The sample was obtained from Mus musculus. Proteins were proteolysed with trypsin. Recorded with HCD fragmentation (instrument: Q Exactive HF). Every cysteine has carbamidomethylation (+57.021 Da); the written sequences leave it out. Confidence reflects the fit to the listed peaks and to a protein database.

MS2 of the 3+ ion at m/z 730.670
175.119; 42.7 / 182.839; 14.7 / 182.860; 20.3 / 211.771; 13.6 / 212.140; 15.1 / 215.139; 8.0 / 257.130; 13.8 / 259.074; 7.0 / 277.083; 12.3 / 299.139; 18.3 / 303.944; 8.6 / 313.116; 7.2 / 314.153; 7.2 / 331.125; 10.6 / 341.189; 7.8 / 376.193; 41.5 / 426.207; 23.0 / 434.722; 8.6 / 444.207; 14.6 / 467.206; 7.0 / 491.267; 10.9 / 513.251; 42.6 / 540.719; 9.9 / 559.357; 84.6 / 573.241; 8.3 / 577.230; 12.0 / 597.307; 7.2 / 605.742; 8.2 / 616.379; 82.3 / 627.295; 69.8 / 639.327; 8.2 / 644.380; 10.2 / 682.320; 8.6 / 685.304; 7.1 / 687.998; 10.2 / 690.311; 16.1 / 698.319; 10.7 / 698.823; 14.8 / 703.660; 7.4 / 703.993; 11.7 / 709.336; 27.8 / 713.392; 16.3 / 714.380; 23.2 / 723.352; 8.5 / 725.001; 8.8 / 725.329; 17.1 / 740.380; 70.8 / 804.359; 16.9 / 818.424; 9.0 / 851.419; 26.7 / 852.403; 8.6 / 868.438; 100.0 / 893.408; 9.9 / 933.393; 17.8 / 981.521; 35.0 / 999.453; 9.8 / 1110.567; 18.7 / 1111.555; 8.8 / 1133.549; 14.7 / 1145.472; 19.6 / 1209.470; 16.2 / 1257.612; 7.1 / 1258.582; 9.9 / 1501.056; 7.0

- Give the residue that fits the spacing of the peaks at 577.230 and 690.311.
  Spacing 113.081 -> leucine or isoleucine (L/I), residue mass 113.084.

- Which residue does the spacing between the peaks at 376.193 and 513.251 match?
  They sit 137.058 apart, and that matches histidine (H) (residue mass 137.059).

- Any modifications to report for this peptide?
  Yes. The peptide carries the following: oxidation on M2 and oxidation on M9.

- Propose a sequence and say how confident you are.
  KM(+15.99)EGDLNEM(+15.99)EIQLNHSNR
Match probability: 99%
Not ruled out: none

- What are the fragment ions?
  y1 175.119, b2-CH4SO 212.140, y4(2+) 257.130, int(M(+15.99)E-H2O) 259.074, int(M(+15.99)E) 277.083, y5(2+) 314.153, y3 376.193, y7-NH3(2+) 426.207, y7(2+) 434.722, b8(2+) 467.206, y8(2+) 491.267, y4 513.251, b9(2+) 540.719, b5 577.230, y5 627.295, y11-NH3(2+) 685.304, b6 690.311, p-CH4SO(3+) 709.336, y6-NH3 723.352, p-NH3(3+) 725.001, p-NH3(3+)+i 725.329, y6 740.380, b7 804.359, y7-NH3 851.419, y7 868.438, y15(2+) 893.408, b8 933.393, y8 981.521, b17-H2O(2+) 999.453, y9 1110.567, b10-CH4SO 1145.472, b10 1209.470, y10 1257.612

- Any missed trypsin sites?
  Missed cleavages: 1; C-terminal to K1.

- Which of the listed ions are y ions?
  y1, y3, y4, y5, y6, y7, y8, y9, y10 and y15.

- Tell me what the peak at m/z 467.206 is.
  That peak, m/z 467.206, is b8(2+): the first 8 residues (KMEGDLNE), charge 2+.

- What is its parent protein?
  Myosin-2 (Myh2, G3UW82), residues 1624 to 1641 (shared; other genes: 1).